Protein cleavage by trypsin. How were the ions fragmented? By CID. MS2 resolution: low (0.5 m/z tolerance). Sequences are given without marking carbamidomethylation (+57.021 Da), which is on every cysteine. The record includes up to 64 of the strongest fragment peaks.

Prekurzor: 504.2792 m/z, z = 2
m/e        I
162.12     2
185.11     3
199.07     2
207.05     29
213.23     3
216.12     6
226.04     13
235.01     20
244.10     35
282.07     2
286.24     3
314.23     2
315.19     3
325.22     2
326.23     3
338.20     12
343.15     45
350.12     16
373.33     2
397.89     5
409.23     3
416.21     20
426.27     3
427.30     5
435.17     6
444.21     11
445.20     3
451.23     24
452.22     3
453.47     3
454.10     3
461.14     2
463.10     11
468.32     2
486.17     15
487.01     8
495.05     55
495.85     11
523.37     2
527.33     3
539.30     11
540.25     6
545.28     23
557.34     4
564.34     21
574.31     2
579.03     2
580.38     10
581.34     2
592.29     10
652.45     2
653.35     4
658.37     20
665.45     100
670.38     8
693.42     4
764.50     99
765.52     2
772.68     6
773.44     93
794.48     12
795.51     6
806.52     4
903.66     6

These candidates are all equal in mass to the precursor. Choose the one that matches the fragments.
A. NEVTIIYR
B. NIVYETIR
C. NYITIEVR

Candidate A. Matches (b and y ions) = 10 for A, 0 for B and 0 for C.

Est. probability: 99%
Assigned peaks: 665.45: y5; 764.50: y6; 495.05: parent-H2O++; 343.15: b3; 244.10: b2; 451.23: y3; 564.34: y4; 416.21: a4; 226.04: b2-H2O; 338.20: y2; 539.30: b5-H2O; 444.21: b4; 670.38: b6; 216.12: a2; 557.34: b5; 653.35: b6-NH3; 326.23: b3-NH3; 452.22: y3 13C; 426.27: b4-H2O; 445.20: b4 13C; 315.19: a3; 325.22: b3-H2O; 652.45: b6-H2O; 765.52: y6 13C